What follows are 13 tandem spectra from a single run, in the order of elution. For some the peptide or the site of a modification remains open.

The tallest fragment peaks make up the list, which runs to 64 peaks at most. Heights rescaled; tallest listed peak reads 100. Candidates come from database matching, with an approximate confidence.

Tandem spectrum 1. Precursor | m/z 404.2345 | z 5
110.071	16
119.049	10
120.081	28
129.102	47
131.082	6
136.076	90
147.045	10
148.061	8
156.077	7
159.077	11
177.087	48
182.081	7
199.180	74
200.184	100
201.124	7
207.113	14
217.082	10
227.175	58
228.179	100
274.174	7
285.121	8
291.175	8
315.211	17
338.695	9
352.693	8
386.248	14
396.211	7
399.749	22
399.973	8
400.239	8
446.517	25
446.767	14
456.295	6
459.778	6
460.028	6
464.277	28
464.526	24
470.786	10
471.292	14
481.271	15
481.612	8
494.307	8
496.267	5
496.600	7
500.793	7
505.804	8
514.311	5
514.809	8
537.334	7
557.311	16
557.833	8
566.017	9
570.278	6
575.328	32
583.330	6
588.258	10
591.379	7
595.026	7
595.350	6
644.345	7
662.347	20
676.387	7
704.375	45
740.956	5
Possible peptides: {"YASSKDAIKKKLTGIKHE": "90%"}
Calculated monoisotopic mass: 2016.1368 Da | Share of listed intensity explained: 15% | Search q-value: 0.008
Ions assigned: 110.071 [imm(H)], 136.076 [imm(Y)], 148.061 [y1], 207.113 [y3++], 285.121 [y2], 494.307 [y13+++], 566.017 [y15+++], 583.330 [y5], 591.379 [y10++], 595.026 [y16+++], 740.956 [y13++]

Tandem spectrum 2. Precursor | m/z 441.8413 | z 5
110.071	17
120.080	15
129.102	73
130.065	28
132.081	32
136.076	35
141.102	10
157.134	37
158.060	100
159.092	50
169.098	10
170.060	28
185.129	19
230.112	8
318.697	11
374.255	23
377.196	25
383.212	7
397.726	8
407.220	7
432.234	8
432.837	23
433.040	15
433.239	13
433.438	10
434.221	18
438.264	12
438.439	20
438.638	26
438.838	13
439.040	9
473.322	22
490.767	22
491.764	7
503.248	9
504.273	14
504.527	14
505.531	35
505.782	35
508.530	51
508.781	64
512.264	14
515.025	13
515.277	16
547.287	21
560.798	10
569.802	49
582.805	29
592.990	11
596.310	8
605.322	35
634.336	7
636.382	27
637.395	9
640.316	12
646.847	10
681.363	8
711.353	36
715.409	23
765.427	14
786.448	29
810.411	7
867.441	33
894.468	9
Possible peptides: {"WGGKKENLKAAQEEYVKRA": "99%"}
Calculated monoisotopic mass: 2204.1702 Da | Share of listed intensity explained: 25% | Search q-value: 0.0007
Ions assigned: 136.076 [imm(Y)], 159.092 [imm(W)], 318.697 [y5++], 374.255 [y3], 383.212 [y6++], 438.439 [parent-NH3^5], 438.638 [parent-NH3^5 isotope], 438.838 [parent-NH3^5 2nd isotope], 439.040 [parent-NH3^5 3rd isotope], 473.322 [y4], 503.248 [y8-NH3++], 547.287 [y9++], 582.805 [y10++], 592.990 [y15+++], 636.382 [y5], 646.847 [y11++], 765.427 [y6], 894.468 [y7]

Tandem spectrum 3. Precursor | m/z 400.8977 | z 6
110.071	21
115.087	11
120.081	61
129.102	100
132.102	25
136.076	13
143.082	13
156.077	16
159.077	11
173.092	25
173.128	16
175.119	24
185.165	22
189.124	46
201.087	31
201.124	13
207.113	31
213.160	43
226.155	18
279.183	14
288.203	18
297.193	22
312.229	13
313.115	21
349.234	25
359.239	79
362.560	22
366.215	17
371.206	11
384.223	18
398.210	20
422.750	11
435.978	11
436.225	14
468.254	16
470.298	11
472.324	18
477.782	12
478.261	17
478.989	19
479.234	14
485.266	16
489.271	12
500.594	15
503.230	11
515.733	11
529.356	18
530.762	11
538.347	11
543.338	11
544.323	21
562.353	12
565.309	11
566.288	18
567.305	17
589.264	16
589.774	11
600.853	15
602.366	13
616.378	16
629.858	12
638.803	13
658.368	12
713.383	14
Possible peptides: {"ASLVCRKRKGTEVQVDDIKRV": "60%", "none of these": "40%"}
Ions assigned: 159.077 [b2], 371.206 [b7-NH3++], 422.750 [y7++], 478.261 [y8-NH3++], 600.853 [b11++]

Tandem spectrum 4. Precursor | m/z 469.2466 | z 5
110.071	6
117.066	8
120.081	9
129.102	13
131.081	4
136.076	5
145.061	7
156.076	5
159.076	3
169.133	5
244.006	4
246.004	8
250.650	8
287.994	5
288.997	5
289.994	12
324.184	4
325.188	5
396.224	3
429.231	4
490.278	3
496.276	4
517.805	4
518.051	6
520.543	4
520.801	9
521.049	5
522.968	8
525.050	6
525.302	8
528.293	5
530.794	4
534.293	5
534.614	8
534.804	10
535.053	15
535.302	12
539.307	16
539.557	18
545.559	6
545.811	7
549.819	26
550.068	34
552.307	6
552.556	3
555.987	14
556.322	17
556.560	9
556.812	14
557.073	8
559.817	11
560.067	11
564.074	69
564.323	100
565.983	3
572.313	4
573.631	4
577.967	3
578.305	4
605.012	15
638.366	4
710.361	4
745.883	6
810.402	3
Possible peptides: {"PVQATNMNDFKRVVGKKGESH": "90%"}
Calculated monoisotopic mass: 2341.1961 Da | Share of listed intensity explained: 8% | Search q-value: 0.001
Ions assigned: 110.071 [imm(H)], 120.081 [imm(F)], 156.076 [y1], 169.133 [a2], 325.188 [b3], 396.224 [b4], 496.276 [y13+++], 534.293 [y14+++], 577.967 [y15+++], 578.305 [y15+++ isotope]

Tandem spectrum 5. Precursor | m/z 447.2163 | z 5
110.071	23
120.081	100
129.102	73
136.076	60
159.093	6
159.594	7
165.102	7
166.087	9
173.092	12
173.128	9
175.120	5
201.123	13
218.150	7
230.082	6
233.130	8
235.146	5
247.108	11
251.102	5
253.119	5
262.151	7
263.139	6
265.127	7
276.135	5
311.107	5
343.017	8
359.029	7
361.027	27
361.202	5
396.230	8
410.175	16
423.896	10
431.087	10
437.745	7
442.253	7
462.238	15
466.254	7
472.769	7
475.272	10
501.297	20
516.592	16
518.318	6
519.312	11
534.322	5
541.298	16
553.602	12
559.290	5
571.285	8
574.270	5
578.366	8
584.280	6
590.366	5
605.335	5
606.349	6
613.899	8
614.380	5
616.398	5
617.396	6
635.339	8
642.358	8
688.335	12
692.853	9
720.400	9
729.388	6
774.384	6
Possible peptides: {"VYM[Oxidation]FQYDSTHGKFHGTVKA": "90%"}
Calculated monoisotopic mass: 2231.0470 Da | Share of listed intensity explained: 44% | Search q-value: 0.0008
Ions assigned: 110.071 [imm(H)], 120.081 [imm(F)], 136.076 [imm(Y)], 201.123 [y2-NH3], 218.150 [y2], 235.146 [a2], 263.139 [b2], 276.135 [int(FQ)], 311.107 [int(YM[Oxidation])], 361.202 [y10+++], 410.175 [b3], 423.896 [y12+++], 462.238 [y13+++], 472.769 [y9++], 516.592 [y14+++], 541.298 [y10++], 635.339 [y12++], 692.853 [y13++], 774.384 [y14++]

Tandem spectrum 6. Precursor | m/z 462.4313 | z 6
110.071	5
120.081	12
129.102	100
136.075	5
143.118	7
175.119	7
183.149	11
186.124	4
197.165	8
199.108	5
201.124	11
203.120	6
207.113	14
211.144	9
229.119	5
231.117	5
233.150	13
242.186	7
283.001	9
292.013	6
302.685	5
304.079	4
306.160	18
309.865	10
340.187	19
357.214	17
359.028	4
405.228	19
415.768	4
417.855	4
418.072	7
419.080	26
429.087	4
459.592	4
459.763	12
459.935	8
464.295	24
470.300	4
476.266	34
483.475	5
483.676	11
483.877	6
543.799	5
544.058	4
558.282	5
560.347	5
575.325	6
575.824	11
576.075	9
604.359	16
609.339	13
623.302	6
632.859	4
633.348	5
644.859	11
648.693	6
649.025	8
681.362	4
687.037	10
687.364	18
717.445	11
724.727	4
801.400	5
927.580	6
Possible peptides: {"KLDIKLDSEDKDKEGKPLLKAVMR": "99%"}
Calculated monoisotopic mass: 2768.5470 Da | Share of listed intensity explained: 37% | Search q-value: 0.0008
Ions assigned: 175.119 [y1], 203.120 [y3++], 242.186 [b2], 302.685 [y5++], 306.160 [y2], 309.865 [y8+++], 340.187 [b3-NH3], 357.214 [b3], 405.228 [y3], 415.768 [y7++], 459.592 [parent-NH3^6], 459.763 [parent-NH3^6 isotope], 464.295 [y8++], 470.300 [b4], 476.266 [y4], 604.359 [y5], 648.693 [y17+++], 649.025 [y17+++ isotope], 687.037 [y18+++], 717.445 [y6], 724.727 [y19+++], 927.580 [y8]

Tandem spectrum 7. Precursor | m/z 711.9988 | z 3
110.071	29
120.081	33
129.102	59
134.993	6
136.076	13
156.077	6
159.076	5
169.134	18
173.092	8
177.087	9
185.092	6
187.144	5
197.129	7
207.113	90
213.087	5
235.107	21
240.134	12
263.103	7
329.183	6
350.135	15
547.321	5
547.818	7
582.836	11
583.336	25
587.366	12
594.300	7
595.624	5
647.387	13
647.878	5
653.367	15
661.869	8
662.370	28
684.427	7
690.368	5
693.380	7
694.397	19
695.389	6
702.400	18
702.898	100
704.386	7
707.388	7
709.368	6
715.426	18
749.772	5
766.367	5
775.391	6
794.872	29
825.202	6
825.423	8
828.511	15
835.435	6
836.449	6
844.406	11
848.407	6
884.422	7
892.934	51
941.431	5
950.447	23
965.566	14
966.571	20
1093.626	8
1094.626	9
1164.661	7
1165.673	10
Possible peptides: {"SFDPVGSYQRDSFKAGGSASA": "90%"}
Calculated monoisotopic mass: 2132.9763 Da | Share of listed intensity explained: 33% | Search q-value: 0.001
Ions assigned: 120.081 [imm(F)], 136.076 [imm(Y)], 159.076 [y2-H2O], 177.087 [y2], 207.113 [a2], 235.107 [b2], 350.135 [b3], 595.624 [y18+++], 766.367 [y15++], 794.872 [y16++], 844.406 [y17++], 884.422 [y18-NH3++], 892.934 [y18++], 950.447 [y19++]

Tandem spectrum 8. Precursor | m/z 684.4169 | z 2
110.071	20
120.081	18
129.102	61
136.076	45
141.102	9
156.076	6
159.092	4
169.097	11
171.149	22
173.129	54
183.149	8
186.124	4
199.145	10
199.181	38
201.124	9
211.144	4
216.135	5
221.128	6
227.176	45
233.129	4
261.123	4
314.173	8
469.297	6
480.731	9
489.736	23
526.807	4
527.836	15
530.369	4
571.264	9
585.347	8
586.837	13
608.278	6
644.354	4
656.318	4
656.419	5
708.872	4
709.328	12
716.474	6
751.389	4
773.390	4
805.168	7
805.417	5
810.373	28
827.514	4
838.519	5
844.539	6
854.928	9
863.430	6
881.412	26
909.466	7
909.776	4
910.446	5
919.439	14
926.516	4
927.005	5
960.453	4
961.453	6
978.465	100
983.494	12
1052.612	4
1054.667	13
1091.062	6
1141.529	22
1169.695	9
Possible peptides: {"VVDPIQSVKGKVV": "90%"}
Calculated monoisotopic mass: 1366.8184 Da | Share of listed intensity explained: 12% | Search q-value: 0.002
Ions assigned: 171.149 [a2], 199.145 [b2], 314.173 [b3], 527.836 [y10++], 530.369 [y5], 585.347 [y11++], 716.474 [y7], 844.539 [y8], 1054.667 [y10], 1169.695 [y11]

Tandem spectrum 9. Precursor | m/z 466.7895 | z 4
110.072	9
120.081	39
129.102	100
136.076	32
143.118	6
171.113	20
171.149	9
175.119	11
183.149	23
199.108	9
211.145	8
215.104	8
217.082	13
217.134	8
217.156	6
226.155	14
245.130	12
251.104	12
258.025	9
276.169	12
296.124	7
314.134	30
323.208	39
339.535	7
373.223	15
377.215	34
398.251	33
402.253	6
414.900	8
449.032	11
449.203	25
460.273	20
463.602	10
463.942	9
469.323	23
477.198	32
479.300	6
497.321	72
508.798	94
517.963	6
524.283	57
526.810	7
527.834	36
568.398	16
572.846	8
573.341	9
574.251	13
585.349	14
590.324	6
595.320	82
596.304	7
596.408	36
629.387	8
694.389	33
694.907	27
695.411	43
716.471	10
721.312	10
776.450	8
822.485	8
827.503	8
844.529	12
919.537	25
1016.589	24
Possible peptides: {"RAVAVVVDPIQSVKGKVV": "90%"}
Calculated monoisotopic mass: 1863.1306 Da | Share of listed intensity explained: 16% | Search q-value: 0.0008
Ions assigned: 217.156 [y2], 398.251 [b4], 469.323 [a5], 497.321 [b5], 527.834 [y10++], 585.349 [y11++], 716.471 [y7], 827.503 [y8-NH3], 844.529 [y8]
Likely interfering peptide: PTDYPFKPPKVAFTTR [z=4] - 175.119 [y1], 199.108 [b2], 276.169 [y2], 314.134 [b3], 377.215 [y3], 477.198 [b4], 524.283 [y4], 574.251 [b5], 595.320 [y5], 694.389 [y6], 822.485 [y7], 919.537 [y8], 1016.589 [y9]

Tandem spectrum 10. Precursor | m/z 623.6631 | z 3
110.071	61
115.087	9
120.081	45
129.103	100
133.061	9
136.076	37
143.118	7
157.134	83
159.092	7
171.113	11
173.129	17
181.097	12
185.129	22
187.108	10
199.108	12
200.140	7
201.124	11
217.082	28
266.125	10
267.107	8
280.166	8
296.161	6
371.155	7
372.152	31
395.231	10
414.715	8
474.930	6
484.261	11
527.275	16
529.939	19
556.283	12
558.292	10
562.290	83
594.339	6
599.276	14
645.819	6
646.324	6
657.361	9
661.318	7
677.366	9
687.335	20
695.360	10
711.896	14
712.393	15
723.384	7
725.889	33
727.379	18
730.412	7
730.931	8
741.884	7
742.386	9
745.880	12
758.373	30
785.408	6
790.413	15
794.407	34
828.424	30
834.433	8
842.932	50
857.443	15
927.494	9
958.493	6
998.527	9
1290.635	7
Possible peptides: {"ALPPTVYEAVTKNIHES": "99%"}
Calculated monoisotopic mass: 1867.9680 Da | Share of listed intensity explained: 61% | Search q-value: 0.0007
Ions assigned: 110.071 [imm(H)], 136.076 [imm(Y)], 143.118 [int(AV-CO)], 157.134 [a2], 171.113 [int(AV)], 173.129 [int(TV-CO)], 181.097 [int(PT-H2O)], 185.129 [b2], 199.108 [int(PT)], 201.124 [int(TV)], 217.082 [y2-H2O], 267.107 [int(HE)], 296.161 [int(PPT)], 372.152 [y3], 395.231 [int(PPTV)], 414.715 [y7++], 529.939 [y14+++], 558.292 [int(PPTVY)], 562.290 [y15+++], 599.276 [y5], 645.819 [y11++], 646.324 [y11++ isotope], 661.318 [int(PTVYEA)], 687.335 [int(PPTVYE)], 695.360 [y12++], 727.379 [y6], 745.880 [y13++], 785.408 [y14-H2O++], 794.407 [y14++], 828.424 [y7], 842.932 [y15++], 927.494 [y8], 998.527 [y9], 1290.635 [y11]

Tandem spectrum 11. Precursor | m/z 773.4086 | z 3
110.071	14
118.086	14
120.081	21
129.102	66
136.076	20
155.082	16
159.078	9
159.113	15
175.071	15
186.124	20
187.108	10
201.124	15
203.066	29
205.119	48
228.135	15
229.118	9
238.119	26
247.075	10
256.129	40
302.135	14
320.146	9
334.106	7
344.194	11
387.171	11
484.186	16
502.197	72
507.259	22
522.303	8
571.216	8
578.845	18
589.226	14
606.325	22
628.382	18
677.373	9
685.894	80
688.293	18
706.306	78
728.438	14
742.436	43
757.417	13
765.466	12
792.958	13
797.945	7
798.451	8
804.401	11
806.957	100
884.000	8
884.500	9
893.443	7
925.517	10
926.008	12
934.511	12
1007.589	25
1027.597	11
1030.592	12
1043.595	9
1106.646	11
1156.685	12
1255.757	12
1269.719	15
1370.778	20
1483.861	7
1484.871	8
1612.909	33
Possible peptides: {"TGGKYVPRAILVDLEPGTMDSV": "99%"}
Calculated monoisotopic mass: 2317.1988 Da | Share of listed intensity explained: 77% | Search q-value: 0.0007
Ions assigned: 118.086 [y1], 136.076 [imm(Y)], 155.082 [int(PG)], 159.078 [b2], 175.071 [int(DS-CO)], 186.124 [int(GK)], 187.108 [y2-H2O], 201.124 [int(DL-CO)], 203.066 [int(DS)], 205.119 [y2], 229.118 [int(DL)], 238.119 [int(PGT-H2O)], 247.075 [int(MD)], 256.129 [int(PGT)], 302.135 [y3-H2O], 320.146 [y3], 334.106 [int(MDS)], 344.194 [b4], 387.171 [int(PGTM)], 502.197 [int(PGTMD)], 507.259 [b5], 522.303 [b10++], 578.845 [b11++], 589.226 [int(PGTMDS)], 606.325 [b6], 628.382 [b12++], 677.373 [b13-NH3++], 685.894 [b13++], 688.293 [y7-H2O], 706.306 [y7], 742.436 [b14++], 797.945 [b15-H2O++], 798.451 [b15-NH3++], 806.957 [b15++], 884.000 [b17++], 884.500 [b17++ isotope], 925.517 [b18-H2O++], 926.008 [b18-NH3++], 934.511 [b18++], 1043.595 [b10], 1156.685 [b11], 1255.757 [b12], 1370.778 [b13], 1483.861 [b14], 1484.871 [b14 isotope], 1612.909 [b15]

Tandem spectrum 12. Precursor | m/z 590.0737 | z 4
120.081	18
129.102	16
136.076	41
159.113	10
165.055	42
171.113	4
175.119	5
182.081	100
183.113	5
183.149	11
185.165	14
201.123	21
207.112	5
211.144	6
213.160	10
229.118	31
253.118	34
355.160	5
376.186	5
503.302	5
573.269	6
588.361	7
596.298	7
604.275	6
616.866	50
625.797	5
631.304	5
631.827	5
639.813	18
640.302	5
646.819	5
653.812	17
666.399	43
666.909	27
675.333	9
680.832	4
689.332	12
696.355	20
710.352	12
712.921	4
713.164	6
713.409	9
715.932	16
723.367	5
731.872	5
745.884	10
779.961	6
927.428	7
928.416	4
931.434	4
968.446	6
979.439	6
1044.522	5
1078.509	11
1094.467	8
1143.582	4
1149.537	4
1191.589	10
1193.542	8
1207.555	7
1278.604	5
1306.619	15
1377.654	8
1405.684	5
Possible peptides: {"VEIQCPEQVVGGIYGVLNRKR": "90%"}
Calculated monoisotopic mass: 2356.2685 Da | Share of listed intensity explained: 28% | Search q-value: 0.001
Ions assigned: 136.076 [imm(Y)], 175.119 [y1], 201.123 [a2], 229.118 [b2], 355.160 [int(PEQ)], 503.302 [y8++], 573.269 [b5], 616.866 [y11++], 666.399 [y12++], 715.932 [y13++], 779.961 [y14++], 927.428 [b8]

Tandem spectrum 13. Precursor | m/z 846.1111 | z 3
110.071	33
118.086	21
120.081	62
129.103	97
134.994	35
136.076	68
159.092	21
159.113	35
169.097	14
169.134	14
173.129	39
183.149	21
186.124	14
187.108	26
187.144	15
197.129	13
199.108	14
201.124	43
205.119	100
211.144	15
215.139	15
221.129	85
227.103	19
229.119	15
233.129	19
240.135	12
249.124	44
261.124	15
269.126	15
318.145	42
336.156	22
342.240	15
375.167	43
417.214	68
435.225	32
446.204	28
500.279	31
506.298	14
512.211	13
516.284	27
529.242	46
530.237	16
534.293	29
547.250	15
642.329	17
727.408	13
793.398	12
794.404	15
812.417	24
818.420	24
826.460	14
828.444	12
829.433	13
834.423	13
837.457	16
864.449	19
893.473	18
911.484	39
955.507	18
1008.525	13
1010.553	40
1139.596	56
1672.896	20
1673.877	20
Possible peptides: {"TFSVVPSPKVSDTVVEPYNATLSV": "90%"}
Calculated monoisotopic mass: 2535.3108 Da | Share of listed intensity explained: 43% | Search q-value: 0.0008
Ions assigned: 118.086 [y1], 120.081 [imm(F)], 136.076 [imm(Y)], 187.108 [y2-H2O], 205.119 [y2], 221.129 [a2], 249.124 [b2], 318.145 [b3-H2O], 336.156 [b3], 375.167 [int(PYN)], 417.214 [b4-H2O], 435.225 [b4], 446.204 [int(PYNA)], 506.298 [a5], 516.284 [b5-H2O], 534.293 [b5], 547.250 [int(PYNAT)], 864.449 [y8], 1672.896 [b16]

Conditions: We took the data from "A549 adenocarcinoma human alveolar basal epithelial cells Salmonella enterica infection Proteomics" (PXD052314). The study covers Escherichia coli and Homo sapiens. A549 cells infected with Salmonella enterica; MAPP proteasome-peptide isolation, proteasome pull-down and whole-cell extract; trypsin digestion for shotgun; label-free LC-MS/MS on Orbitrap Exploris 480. Sample conditions: strain: A549; material: cells. The experiment did not involve protease digestion of the sample. Spectra were acquired by HCD fragmentation; the instrument was Orbitrap Exploris 480.